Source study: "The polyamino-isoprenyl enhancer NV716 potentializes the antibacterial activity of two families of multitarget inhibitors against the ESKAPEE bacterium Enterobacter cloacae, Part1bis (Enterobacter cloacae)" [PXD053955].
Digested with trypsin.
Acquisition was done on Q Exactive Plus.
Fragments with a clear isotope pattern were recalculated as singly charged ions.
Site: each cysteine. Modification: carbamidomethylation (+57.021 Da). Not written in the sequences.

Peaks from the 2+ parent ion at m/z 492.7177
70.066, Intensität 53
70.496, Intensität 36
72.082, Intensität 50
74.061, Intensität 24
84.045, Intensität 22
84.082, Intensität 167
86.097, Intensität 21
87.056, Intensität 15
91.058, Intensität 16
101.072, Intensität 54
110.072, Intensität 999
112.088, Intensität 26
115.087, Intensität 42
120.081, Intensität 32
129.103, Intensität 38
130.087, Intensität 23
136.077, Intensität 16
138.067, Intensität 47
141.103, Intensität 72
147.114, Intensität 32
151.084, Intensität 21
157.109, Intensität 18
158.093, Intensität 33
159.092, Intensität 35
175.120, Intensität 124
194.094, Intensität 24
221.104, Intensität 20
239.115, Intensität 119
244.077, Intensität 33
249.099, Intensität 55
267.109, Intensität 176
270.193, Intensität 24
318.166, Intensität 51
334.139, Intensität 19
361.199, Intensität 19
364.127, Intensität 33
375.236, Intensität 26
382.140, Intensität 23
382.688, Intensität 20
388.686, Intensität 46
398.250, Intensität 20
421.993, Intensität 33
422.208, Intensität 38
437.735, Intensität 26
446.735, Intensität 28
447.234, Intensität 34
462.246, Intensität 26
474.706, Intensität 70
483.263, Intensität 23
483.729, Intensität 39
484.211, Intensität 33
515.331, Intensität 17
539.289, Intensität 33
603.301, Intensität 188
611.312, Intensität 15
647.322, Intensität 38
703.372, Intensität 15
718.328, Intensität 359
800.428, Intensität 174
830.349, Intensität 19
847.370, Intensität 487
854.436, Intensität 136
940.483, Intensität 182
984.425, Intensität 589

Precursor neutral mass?
Result 983.421 Da; calc: (m/z − 1.00728) × 2.

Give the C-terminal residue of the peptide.
The residue is arginine (R).

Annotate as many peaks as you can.
175.120 is y1 +R | 361.199 is y2 +W | 603.301 is y4 +QN | 718.328 is y5 +D | 847.370 is y6 +E | 267.109 is b2 +HE | 382.140 is b3 +D | 157.109 is y1-H2O | 158.093 is y1-NH3 | 830.349 is y6-NH3 | 249.099 is b2-H2O | 364.127 is b3-H2O | 239.115 is a2 | 984.425 is prec | 84.045 is immonium E-H2O | 87.056 is immonium N | 101.072 is immonium Q | 110.072 is immonium H | 112.088 is immonium R-NH3 | 159.092 is immonium W

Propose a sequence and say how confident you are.
HEDQNWR
Match confidence: secure, 99%
Other contenders: n/a